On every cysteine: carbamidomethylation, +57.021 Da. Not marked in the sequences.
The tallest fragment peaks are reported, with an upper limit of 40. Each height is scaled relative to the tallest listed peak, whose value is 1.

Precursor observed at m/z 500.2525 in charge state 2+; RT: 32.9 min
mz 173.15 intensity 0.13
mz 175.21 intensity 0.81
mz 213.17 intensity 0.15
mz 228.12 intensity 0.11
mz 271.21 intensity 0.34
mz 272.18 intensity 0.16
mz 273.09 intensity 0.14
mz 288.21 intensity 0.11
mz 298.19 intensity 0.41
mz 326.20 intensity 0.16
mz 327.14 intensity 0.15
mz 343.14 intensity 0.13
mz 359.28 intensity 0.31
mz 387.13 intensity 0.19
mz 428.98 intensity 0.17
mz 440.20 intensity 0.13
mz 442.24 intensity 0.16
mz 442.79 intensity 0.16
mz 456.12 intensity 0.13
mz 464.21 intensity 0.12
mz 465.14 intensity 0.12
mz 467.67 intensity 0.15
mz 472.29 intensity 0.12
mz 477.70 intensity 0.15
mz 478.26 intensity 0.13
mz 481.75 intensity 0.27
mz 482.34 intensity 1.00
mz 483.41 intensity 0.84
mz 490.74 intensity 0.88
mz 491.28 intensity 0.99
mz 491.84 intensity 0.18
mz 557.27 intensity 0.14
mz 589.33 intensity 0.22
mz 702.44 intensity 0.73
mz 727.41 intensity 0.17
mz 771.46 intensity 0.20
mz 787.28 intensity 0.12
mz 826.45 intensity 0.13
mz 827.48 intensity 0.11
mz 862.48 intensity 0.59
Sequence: HCITEALR
P(correct): 0.99
Modified residues: only the fixed ones
Chemical formula: C41H70N14O13S
Theoretical neutral mass: 998.4967 Da
Precursor mass error: -6.3 ppm
Matched intensity: 40%
Observed mass: 998.490 Da
What each peak is:
175.21 → y1
271.21 → y2-NH3
288.21 → y2
298.19 → b2
359.28 → y3
491.28 → precursor-H2O++
589.33 → y5
702.44 → y6
862.48 → y7

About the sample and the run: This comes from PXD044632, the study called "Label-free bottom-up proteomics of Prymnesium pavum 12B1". Derived from Prymnesium parvum. Recorded for this sample: strain: 12B1; material: lyophilized cell pellet; extract: tryptic peptides (urea/SDS lysate). Proteins were digested with trypsin. Precursors were fragmented using CID; instrument: Orbitrap Fusion. Fragments were measured at unit resolution, so match them within 0.5 m/z.